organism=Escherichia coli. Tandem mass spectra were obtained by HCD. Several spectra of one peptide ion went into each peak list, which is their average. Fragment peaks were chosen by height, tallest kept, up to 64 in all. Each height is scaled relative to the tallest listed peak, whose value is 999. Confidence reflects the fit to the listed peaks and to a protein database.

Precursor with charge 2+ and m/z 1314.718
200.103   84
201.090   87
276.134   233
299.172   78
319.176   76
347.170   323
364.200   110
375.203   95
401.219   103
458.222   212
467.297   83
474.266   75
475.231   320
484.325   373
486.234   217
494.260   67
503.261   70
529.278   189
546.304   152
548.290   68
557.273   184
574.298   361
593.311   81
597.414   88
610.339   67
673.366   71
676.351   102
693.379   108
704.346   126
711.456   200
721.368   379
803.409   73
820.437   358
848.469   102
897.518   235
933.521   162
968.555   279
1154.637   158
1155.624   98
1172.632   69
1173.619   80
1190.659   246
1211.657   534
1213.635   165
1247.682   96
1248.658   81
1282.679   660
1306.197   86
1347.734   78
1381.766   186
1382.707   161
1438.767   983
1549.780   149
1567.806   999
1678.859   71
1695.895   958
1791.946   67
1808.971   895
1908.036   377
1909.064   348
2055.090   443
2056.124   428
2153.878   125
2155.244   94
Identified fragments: y4 = 484.33, y5 = 597.41, y6 = 711.46, y8 = 897.52, y9 = 968.56, y10 = 1154.64, y11 = 1211.66, y12 = 1282.68, y13 = 1381.77, y14 = 1438.77, y15 = 1567.81, y16 = 1695.90, y16 2+ = 848.47, b3 = 276.13, b4 = 347.17, b5 = 475.23, b6 = 574.30, b7 = 721.37, b8 = 820.44, b9 = 933.52, b11 = 1190.66, b12 = 1247.68, y4-NH3 = 467.30, y17-NH3 = 1791.95, b6-NH3 = 557.27, b7-NH3 = 704.35, b8-NH3 = 803.41, b11-H2O = 1172.63, b11-NH3 = 1173.62, a4 = 319.18, a6 = 546.30, a7 = 693.38, precursor-NH3 2+ = 1306.20, int AQ = 200.10, int AQV = 299.17, int QVF = 375.20, int QVFV = 474.27, y10 M+1 = 1155.62
Potential peptides:
- AGFAQVFVLKEGVAGWAGENLPLVR (0.99)
Chemical formula: C123H190N32O32 | Calculated monoisotopic mass: 2627.4224 Da | Bond coverage: 18 of 24 | Protein's organism: Escherichia coli | Residues whose order the peaks leave open: A1-F3, G18-E19, P22-R25